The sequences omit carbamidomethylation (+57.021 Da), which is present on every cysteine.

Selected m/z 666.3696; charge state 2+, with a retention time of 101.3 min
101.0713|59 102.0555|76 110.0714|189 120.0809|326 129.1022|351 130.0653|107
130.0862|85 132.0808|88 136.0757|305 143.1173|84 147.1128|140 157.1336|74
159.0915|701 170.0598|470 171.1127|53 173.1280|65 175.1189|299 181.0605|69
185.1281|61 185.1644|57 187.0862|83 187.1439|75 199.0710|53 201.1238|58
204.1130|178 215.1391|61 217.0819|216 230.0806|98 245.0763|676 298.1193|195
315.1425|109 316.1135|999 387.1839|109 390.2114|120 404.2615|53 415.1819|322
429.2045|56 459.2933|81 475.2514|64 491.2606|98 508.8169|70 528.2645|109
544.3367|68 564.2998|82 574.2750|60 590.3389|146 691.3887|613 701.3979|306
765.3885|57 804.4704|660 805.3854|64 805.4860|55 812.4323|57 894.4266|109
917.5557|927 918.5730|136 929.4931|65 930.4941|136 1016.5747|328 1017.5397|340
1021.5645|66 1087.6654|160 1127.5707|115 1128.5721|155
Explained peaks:
b3: 316.1135
y7: 917.5557
imm. W: 159.0915
b2: 245.0763
y6: 804.4704
y5: 691.3887
b4: 415.1819
y1: 175.1189
a2: 217.0819
y9: 1087.6654
y4: 590.3389
a4: 387.1839
b5: 528.2645
internal AV-CO: 143.1173
imm. E: 102.0555
internal IT-CO: 187.1439
y8 2+: 508.8169
y9 2+: 544.3367
internal IT: 215.1391
internal AV: 171.1127
y3: 404.2615
Putative peptide: DEAVLITWTKR
Estimated confidence: 99%
Elemental formula: C60H98N16O18; Calculated monoisotopic mass: 1330.7245 Da; Error: +0.1 ppm; Cleavages seen: 8 of 10; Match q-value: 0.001; Species: Mus musculus; Precursor neutral mass: 1330.725 Da

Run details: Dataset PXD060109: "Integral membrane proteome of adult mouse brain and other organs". The material is from Mus musculus. Conditions of this sample: genotype: wild type; material: forebrain; extract: integral membrane fraction (carbonate-extracted); time: adult. Digest: trypsin.